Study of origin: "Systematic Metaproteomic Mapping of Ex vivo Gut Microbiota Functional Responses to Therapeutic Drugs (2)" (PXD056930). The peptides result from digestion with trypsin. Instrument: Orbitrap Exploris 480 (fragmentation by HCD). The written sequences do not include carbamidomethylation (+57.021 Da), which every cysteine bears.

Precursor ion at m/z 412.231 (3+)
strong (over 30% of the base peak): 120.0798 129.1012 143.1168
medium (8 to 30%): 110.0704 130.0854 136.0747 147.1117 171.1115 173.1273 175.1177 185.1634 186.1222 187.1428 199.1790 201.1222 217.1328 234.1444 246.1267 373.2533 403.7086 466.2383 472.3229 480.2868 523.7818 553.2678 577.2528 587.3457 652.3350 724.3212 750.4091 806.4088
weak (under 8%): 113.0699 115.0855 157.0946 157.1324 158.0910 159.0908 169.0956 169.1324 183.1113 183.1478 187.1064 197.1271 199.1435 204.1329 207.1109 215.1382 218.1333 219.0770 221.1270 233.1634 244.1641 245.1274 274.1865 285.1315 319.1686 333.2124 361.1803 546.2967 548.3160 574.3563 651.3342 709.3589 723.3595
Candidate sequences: {"GLEGKYDVVVR": 0.99}
Modified residues: none
Chemical formula: C55H91N15O17
Bond coverage: 7 of 10
Specificity: one end was not made by the enzyme
Stretches of unproven order: G1-L2, E3-K5
Peak labels: Imm-Y (136.07); a2 (143.12); y1-NH3 (158.09); b2 (171.11); y1 (175.12); y2 (274.19); y3 (373.25); y4 (472.32); y9-H2O++ (523.78); y5 (587.35); y6 (750.41)